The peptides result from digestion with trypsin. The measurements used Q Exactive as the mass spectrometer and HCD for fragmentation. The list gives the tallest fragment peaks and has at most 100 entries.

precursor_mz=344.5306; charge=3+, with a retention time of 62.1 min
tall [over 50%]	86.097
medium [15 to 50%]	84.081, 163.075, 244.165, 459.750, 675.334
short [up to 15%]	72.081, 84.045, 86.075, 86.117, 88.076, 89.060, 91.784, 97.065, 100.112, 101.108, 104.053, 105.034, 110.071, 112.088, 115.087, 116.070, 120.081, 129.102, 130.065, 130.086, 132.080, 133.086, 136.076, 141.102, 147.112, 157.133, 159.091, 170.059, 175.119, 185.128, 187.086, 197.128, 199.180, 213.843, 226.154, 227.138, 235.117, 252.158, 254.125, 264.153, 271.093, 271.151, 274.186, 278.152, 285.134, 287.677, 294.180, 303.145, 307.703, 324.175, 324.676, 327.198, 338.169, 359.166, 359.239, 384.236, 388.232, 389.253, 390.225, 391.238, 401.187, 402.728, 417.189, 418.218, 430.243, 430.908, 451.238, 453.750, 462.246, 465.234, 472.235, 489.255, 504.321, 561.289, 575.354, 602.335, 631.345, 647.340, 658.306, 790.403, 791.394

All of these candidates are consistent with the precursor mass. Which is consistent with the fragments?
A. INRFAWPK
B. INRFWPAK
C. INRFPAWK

Choice A, INRFAWPK.

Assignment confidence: very high, 99%
Annotation: 84.081: imm. K-NH3; 86.097: imm. L/I; 101.108: imm. K; 112.088: imm. R-NH3; 120.081: imm. F; 129.102: y1-H2O+; 130.086: y1-NH3+; 147.112: y1+; 159.091: imm. W; 226.154: y2-H2O+; 227.138: y2-NH3+; 244.165: y2+; 271.151: internal NR; 324.676: y5++; 384.236: b3+; 402.728: y6++; 418.218: internal NRF; 430.243: y3+; 451.238: y7-NH3++; 459.750: y7++; 489.255: internal NRFA; 561.289: internal RFAW; 602.335: b5+